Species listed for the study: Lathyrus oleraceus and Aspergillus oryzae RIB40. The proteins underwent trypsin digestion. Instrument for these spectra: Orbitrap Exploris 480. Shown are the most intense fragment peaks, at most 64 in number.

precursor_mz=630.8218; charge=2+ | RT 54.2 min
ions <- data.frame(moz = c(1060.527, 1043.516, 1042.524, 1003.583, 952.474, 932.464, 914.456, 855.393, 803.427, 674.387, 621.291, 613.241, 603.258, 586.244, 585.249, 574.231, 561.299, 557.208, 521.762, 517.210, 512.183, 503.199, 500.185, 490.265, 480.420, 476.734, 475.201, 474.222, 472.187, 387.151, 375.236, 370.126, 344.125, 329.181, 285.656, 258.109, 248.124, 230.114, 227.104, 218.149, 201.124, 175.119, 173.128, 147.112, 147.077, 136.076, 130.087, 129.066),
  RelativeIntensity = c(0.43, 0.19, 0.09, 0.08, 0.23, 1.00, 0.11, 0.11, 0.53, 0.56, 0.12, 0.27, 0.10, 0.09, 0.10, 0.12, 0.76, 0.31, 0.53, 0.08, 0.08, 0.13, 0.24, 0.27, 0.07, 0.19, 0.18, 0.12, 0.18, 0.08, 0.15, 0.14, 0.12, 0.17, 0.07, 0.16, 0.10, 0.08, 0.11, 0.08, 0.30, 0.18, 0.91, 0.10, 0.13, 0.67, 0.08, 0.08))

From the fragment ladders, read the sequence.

Precursor m/z = 630.8218, charge = 2+, neutral mass = 1259.629 Da.

y series from the C-terminal end, starting value H2O + H+ (19.018):
y1 175.119: +156.101 = R
y3 375.236: +200.117 = a mass that would fit L/I + S, or T + V
y4 490.265: +115.029 = D
y5 561.299: +71.034 = A
y6 674.387: +113.088 = L/I
y7 803.427: +129.040 = E
y8 932.464: +129.037 = E
y9 1060.527: +128.063 = Q
Delta (MH+ - last y): 200.11 = a mass that would fit L/I + S, or T + V

Stepping through the b ions from the N-terminus, beginning from a proton (1.007):
b2 201.124: +200.117 = a mass that would fit L/I + S, or T + V
b3 329.181: +128.057 = Q

Combined: [gap 200.117]QEELAD[gap 200.117]R. These steps give only the mass of each gap. L stands for leucine or isoleucine, which have the same mass.

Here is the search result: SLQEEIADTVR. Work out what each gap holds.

200.117: SL, 200.116 by calculation
200.117: TV, 200.116 by calculation
Peptide mass: 1259.636 Da (calculated).

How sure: firm
Peaks accounted for: 932.46 y8, 173.13 a2, 561.30 y5, 674.39 y6, 803.43 y7, 521.76 y9-H2O++, 1060.53 y9, 201.12 b2, 490.27 y4, 175.12 y1, 329.18 b3, 258.11 int(QE), 375.24 y3, 914.46 y8-H2O, 1042.52 y9-H2O, 230.11 int(QE-CO), 387.15 int(QEE)